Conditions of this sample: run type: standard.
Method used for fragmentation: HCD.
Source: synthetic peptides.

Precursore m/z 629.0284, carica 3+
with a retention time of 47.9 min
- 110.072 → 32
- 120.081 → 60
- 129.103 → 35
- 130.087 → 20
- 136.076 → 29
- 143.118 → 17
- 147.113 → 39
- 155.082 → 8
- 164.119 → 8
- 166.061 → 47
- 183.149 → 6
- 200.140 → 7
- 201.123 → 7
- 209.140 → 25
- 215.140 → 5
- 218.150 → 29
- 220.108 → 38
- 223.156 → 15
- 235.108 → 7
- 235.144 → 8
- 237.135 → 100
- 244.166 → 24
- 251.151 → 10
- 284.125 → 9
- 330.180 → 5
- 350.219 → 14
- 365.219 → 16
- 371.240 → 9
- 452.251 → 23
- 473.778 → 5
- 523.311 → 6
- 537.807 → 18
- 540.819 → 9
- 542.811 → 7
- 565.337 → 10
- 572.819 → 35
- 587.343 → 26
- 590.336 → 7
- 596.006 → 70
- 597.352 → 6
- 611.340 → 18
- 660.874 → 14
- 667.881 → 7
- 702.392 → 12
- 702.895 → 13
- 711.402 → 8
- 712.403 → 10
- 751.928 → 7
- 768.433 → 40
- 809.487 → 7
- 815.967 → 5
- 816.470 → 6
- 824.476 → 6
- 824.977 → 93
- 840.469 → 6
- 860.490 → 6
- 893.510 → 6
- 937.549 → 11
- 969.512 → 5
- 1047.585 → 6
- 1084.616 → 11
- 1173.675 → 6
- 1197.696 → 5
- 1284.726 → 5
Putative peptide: VHITRPVLEQFLSFAK 0.99
Calculated monoisotopic mass: 1884.0622 Da; Error: +0.6 ppm; Explained intensity: 66%; Observed mass: 1884.063 Da; Order taken from the database: T4-L8
Annotated peaks:
m/z 237.135: b2
m/z 824.977: y14(2+)
m/z 596.006: y15(3+)
m/z 120.081: immonium F
m/z 768.433: y13(2+)
m/z 147.113: y1
m/z 129.103: y1-H2O
m/z 110.072: immonium H
m/z 218.150: y2
m/z 587.343: b10(2+)
m/z 209.140: a2
m/z 452.251: y4
m/z 130.087: y1-NH3
m/z 365.219: y3
m/z 223.156: internal HI-CO
m/z 350.219: b3
m/z 660.874: b11(2+)
m/z 712.403: y6
m/z 251.151: internal HI
m/z 565.337: y5
m/z 371.240: internal ITR
m/z 200.140: y2-H2O
m/z 590.336: b5-NH3
m/z 751.928: b13-H2O(2+)
m/z 235.108: internal SF
m/z 201.123: y2-NH3
m/z 816.470: y14-NH3(2+)
m/z 893.510: y15(2+)
m/z 840.469: y7
m/z 1173.675: b10
m/z 523.311: b9(2+)
m/z 815.967: y14-H2O(2+)
m/z 215.140: internal IT
m/z 969.512: y8